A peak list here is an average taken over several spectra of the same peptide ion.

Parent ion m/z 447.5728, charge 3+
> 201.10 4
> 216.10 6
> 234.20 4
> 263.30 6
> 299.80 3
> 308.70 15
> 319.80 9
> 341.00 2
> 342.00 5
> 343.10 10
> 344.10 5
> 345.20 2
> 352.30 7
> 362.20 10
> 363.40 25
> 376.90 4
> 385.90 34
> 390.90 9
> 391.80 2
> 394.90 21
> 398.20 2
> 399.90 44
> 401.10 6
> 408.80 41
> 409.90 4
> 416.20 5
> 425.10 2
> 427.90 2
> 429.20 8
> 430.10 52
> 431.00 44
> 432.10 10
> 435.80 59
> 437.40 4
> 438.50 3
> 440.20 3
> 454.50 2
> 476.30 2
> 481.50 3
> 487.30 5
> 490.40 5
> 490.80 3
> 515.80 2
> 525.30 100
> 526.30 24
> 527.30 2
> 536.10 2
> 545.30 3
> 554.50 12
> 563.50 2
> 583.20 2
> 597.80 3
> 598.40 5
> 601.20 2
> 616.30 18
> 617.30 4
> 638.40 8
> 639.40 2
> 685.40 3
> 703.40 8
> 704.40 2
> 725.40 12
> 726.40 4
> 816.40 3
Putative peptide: CQRHLCLAQLR
Match confidence: 0.95
Modified residues: none; Theoretical neutral mass: 1339.6965 Da; Intensity explained: 31%; Order not shown by the fragments: C1-H4, C6-L7, Q9-R11
What each peak is:
319.80: b5^2
362.20: b6-H2O^2
408.80: y7^2
416.20: y3
487.30: y4
525.30: b4
526.30: b4 13C
638.40: b5
639.40: b5 13C
703.40: y6
704.40: y6 13C
816.40: y7

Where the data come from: Sample from Rattus norvegicus. Fragmentation mode: CID. Fragment m/z values are accurate only to about 0.5.